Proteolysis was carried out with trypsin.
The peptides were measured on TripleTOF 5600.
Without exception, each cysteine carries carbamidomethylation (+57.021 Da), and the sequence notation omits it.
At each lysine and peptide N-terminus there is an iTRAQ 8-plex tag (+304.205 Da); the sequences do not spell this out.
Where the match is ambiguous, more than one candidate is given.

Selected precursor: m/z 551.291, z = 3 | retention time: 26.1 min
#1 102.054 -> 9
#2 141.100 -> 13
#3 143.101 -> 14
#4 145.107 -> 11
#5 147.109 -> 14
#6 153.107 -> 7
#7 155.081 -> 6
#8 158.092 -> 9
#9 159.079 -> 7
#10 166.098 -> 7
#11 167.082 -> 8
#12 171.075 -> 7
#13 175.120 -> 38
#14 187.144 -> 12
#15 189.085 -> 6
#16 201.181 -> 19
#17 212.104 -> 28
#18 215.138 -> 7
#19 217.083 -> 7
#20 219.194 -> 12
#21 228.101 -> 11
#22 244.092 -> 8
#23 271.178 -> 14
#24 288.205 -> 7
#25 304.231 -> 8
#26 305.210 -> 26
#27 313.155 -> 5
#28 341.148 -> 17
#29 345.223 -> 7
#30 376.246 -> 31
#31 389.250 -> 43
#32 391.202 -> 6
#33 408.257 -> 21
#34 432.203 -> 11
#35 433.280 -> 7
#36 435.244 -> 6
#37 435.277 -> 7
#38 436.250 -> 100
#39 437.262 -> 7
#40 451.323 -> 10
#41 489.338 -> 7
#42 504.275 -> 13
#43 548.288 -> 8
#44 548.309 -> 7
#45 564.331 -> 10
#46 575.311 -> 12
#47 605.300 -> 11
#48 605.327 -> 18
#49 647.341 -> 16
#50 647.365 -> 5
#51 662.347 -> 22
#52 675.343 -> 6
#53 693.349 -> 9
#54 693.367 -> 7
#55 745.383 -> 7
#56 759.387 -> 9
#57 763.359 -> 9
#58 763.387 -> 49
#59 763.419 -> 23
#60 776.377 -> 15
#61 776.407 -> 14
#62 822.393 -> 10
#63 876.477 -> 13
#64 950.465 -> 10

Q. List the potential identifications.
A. MPNEITSADTIR
Match confidence: 0.99

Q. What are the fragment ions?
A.
m/z 175.12: y1 +R
m/z 288.21: y2 +I
m/z 389.25: y3 +T
m/z 504.28: y4 +D
m/z 575.31: y5 +A
m/z 662.35: y6 +S
m/z 763.39: y7 +T
m/z 876.48: y8 +I
m/z 436.25: b1 +M
m/z 647.34: b3 +PN
m/z 776.38: b4 +E
m/z 158.09: y1-NH3
m/z 271.18: y2-NH3
m/z 745.38: y7-H2O
m/z 408.26: a1
m/z 171.08: internal TS-H2O
m/z 187.14: internal IT-CO
m/z 189.09: internal TS
m/z 212.10: internal PN
m/z 215.14: internal IT
m/z 244.09: internal NE
m/z 102.05: imm(E)
m/z 305.21: intact tag

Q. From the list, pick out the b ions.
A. b1, b3 and b4.

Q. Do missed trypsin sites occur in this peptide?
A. None.

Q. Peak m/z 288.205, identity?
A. Ion y2 is the peak at m/z 288.205: the last 2 residues (IR), charge 1+.

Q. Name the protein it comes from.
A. Actin interacting protein 3-like C-terminal domain-containing protein (KIAA1217, A0ABI7XN02), residues 216 to 227.